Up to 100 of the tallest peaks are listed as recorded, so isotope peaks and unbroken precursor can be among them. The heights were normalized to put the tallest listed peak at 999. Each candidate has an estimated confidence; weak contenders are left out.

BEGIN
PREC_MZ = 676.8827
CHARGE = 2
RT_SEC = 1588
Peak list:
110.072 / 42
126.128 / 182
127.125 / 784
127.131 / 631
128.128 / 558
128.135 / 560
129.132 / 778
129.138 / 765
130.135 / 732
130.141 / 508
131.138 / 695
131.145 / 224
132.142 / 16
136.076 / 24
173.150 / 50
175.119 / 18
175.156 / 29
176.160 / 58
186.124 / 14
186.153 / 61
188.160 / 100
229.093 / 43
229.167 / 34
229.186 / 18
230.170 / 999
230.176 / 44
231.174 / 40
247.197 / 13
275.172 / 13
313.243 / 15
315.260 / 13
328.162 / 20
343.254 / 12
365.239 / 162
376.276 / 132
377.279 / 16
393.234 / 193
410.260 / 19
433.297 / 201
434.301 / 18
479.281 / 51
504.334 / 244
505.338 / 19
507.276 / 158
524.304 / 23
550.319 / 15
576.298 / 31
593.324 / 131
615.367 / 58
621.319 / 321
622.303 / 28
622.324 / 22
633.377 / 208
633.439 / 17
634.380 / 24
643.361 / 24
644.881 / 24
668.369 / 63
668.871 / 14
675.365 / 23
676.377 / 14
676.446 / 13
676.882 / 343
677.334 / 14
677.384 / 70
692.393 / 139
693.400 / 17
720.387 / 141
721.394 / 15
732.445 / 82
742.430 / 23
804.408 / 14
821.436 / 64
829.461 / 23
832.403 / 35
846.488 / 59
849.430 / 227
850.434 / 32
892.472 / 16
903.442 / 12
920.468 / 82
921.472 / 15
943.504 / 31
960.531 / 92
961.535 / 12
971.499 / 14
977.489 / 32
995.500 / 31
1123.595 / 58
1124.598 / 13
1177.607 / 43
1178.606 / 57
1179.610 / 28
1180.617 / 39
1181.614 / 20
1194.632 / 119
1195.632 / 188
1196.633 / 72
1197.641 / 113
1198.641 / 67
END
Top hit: (tmt)-YNNVEAGK(tmt) - 0.99
Modified residues: a TMT 6/10/11-plex tag on the N-terminus and a TMT 6/10/11-plex tag on K8
Intensity explained: 87%
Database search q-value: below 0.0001
Measured neutral mass: 1351.751 Da
Peak labels:
126.128 → tag reporter
127.125 → tag reporter
127.131 → tag reporter
128.128 → tag reporter
128.135 → tag reporter
129.132 → tag reporter
129.138 → tag reporter
130.135 → tag reporter
130.141 → tag reporter
131.138 → tag reporter
131.145 → tag reporter
132.142 → tag reporter iso1
136.076 → immonium Y
229.093 → int(NN)
230.170 → intact tag
231.174 → intact tag iso1
328.162 → int(NNV)
365.239 → a1
376.276 → y1
377.279 → y1 iso1
393.234 → b1
433.297 → y2
434.301 → y2 iso1
479.281 → a2
504.334 → y3
505.338 → y3 iso1
507.276 → b2
593.324 → a3
615.367 → y4-H2O
621.319 → b3
622.324 → b3 iso1
633.377 → y4
634.380 → y4 iso1
668.369 → prec-NH3²⁺
668.871 → prec-NH3²⁺ iso1
676.882 → prec²⁺
677.384 → prec²⁺ iso1
692.393 → a4
693.400 → a4 iso1
720.387 → b4
721.394 → b4 iso1
732.445 → y5
821.436 → a5
829.461 → y6-NH3
832.403 → b5-NH3
846.488 → y6
849.430 → b5
850.434 → b5 iso1
892.472 → a6
903.442 → b6-NH3
920.468 → b6
921.472 → b6 iso1
943.504 → y7-NH3
960.531 → y7
961.535 → y7 iso1
977.489 → b7

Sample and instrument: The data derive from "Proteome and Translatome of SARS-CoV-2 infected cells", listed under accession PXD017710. The specimen is from Homo sapiens. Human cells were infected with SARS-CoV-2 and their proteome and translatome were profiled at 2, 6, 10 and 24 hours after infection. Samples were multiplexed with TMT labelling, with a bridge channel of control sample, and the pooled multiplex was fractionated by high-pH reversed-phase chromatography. Protein cleavage by trypsin. How were the spectra acquired? On Q Exactive HF, using HCD.